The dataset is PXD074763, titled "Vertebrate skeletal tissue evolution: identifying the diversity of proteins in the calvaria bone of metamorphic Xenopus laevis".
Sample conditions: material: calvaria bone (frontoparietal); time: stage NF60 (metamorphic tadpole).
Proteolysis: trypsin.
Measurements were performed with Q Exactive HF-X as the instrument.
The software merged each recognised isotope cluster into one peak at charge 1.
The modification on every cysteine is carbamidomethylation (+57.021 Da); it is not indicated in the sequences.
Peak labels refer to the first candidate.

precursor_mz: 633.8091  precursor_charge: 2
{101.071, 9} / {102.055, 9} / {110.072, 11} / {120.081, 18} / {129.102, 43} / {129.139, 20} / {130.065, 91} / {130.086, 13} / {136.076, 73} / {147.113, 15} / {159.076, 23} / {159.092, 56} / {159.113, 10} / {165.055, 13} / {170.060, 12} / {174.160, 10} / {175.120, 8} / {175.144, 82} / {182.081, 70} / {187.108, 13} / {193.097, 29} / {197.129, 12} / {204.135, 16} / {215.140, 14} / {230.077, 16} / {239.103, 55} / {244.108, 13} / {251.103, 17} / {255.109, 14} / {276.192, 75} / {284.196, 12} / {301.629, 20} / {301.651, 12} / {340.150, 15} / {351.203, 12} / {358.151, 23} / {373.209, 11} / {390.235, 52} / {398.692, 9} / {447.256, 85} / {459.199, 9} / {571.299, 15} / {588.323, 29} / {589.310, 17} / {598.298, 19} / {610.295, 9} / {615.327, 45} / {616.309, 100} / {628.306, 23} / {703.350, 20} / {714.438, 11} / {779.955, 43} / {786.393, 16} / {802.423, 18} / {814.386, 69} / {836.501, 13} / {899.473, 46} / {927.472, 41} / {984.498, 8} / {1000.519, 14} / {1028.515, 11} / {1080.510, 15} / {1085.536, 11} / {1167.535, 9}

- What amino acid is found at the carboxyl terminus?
  Residue: tyrosine (Y).

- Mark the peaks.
  y1+ +Y = 182.081 | y2+ +G = 239.103 | y3+ +T = 340.150 | b6+ = 628.306 | b7+ +W = 814.386 | b8+ +L = 927.472 | b9+ +T = 1028.515 | b10+ +G = 1085.536 | b2-NH3+ = 255.109 | b6-H2O+ = 610.295 | b7-H2O++ = 398.692 | a7+ = 786.393 | a8+ = 899.473 | a9+ = 1000.519 | Y immonium = 136.076 | W immonium = 159.092

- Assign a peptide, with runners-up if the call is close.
  DRPASTWLTGY, 99%

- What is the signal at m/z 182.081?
  m/z 182.081 represents y1+, namely the last residue (Y), charge 1+.

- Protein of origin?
  Complement C3 (c3.L, A0A1L8H349), residues 1069 to 1079; number of other genes with the same peptide: 1.

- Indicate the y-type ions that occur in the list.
  y1, y2 and y3.